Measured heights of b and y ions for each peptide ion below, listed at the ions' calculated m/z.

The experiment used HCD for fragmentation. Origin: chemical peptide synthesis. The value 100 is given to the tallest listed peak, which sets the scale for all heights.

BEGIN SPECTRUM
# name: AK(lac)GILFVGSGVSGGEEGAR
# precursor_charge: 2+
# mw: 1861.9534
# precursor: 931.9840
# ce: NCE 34
[175.119 15] "y1", [246.156 1] "y2", [272.160 33] "b2", [303.178 15] "y3",
[329.182 62] "b3", [432.220 9] "y4", [442.266 16] "b4", [473.274 1] "b9 2+",
[555.350 4] "b5", [561.263 1] "y5", [618.284 3] "y6", [675.306 7] "y7",
[702.419 3] "b6", [762.338 18] "y8", [801.487 1] "b7", [861.406 5] "y9",
[918.428 16] "y10", [1005.460 16] "y11", [1062.481 100] "y12", [1161.549 53] "y13",
[1308.618 59] "y14", [1421.702 47] "y15", [1534.786 3] "y16", [1591.807 15] "y17"
END SPECTRUM

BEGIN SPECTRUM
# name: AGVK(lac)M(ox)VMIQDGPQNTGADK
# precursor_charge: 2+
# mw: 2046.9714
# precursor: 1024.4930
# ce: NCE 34
[147.113 20] "y1", [228.134 21] "b3", [390.198 46] "y4", [428.250 34] "b4",
[491.246 43] "y5", [605.289 34] "y6", [830.400 24] "y8", [887.422 100] "y9",
[1002.449 35] "y10", [1243.591 31] "y12"
END SPECTRUM

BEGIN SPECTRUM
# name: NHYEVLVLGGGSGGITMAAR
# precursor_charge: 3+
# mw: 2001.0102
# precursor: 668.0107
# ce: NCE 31
[175.119 18] "y1", [246.156 4] "y2", [252.109 4] "b2", [275.144 7] "y5 2+",
[317.193 1] "y3", [378.687 2] "b6 2+", [415.172 3] "b3", [428.222 8] "b7 2+",
[432.224 1] "y9 2+", [448.234 17] "y4", [541.785 1] "b10 2+", [544.215 13] "b4",
[549.281 18] "y5", [574.298 6] "y13 2+", [643.283 17] "b5", [662.365 9] "y6",
[680.374 2] "y15 2+", [719.387 19] "y7", [756.367 29] "b6", [776.408 100] "y8",
[855.436 24] "b7", [863.440 7] "y9", [875.961 2] "y18 2+", [914.457 1] "b19 2+",
[920.462 4] "y10", [968.520 7] "b8", [977.483 13] "y11", [1034.505 22] "y12",
[1082.563 1] "b10", [1147.589 8] "y13", [1340.659 3] "b14"
END SPECTRUM

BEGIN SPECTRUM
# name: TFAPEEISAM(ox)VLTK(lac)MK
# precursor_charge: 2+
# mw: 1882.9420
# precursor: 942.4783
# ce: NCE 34
[147.113 34] "y1", [249.123 100] "b2", [278.153 17] "y2", [320.160 24] "b3",
[417.213 5] "b4", [478.269 37] "y3", [579.317 53] "y4", [692.401 44] "y5",
[782.902 21] "y13 2+", [791.470 22] "y6", [938.505 29] "y7", [1009.542 30] "y8",
[1096.574 92] "y9", [1209.658 27] "y10", [1338.701 20] "y11", [1467.743 12] "y12",
[1564.796 22] "y13"
END SPECTRUM

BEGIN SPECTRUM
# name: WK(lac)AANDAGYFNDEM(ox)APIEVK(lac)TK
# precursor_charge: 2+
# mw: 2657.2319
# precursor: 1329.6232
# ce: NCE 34
[147.113 10] "y1", [248.160 19] "y2", [387.203 67] "b2", [448.277 63] "y3",
[458.240 65] "b3", [529.277 11] "b4", [547.345 34] "y4", [676.388 31] "y5",
[886.524 100] "y7", [957.562 31] "y8", [1056.454 11] "b18 2+", [1609.778 14] "y13",
[1829.863 11] "y15"
END SPECTRUM

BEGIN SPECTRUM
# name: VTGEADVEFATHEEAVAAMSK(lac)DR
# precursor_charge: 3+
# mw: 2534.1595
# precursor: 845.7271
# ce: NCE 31
[175.119 70] "y1", [201.123 100] "b2", [258.145 14] "b3", [290.146 20] "y2",
[354.671 2] "y5 2+", [387.187 28] "b4", [425.708 2] "y7 2+", [458.225 4] "b5",
[475.242 5] "y8 2+", [490.262 18] "y3", [573.251 16] "b6", [577.294 22] "y4",
[672.320 2] "b7", [708.333 61] "y12 2+", [708.334 61] "y5", [758.334 11] "b14 2+",
[758.857 19] "y13 2+", [779.372 53] "y6", [793.852 1] "b15 2+", [794.375 15] "y14 2+",
[801.362 12] "b8", [843.386 1] "b16 2+", [850.409 77] "y7", [867.909 20] "y15 2+",
[914.423 4] "b18 2+", [932.431 44] "y16 2+", [949.477 34] "y8", [981.965 38] "y17 2+",
[1020.514 38] "y9", [1039.478 29] "y18 2+", [1074.997 52] "y19 2+", [1139.518 8] "y20 2+",
[1149.557 39] "y10", [1168.029 67] "y21 2+", [1218.553 29] "y22 2+", [1278.599 30] "y11",
[1386.617 1] "b13", [1415.658 23] "y12", [1515.660 1] "b14", [1516.706 11] "y13",
[1586.697 5] "b15", [1587.743 16] "y14", [1734.812 4] "y15", [1827.840 3] "b18",
[1863.854 8] "y16"
END SPECTRUM

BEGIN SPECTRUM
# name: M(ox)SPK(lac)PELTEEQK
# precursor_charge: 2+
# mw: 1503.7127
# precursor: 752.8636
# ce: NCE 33
[147.113 8] "y1", [235.075 17] "b2", [275.171 3] "y2", [332.127 2] "b3",
[404.214 3] "y3", [487.245 3] "y8 2+", [532.244 5] "b4", [533.257 5] "y4",
[587.304 3] "y9 2+", [634.304 7] "y5", [635.830 20] "y10 2+", [747.388 6] "y6",
[876.431 5] "y7", [972.471 2] "b8", [973.484 100] "y8", [1173.600 9] "y9",
[1270.652 24] "y10"
END SPECTRUM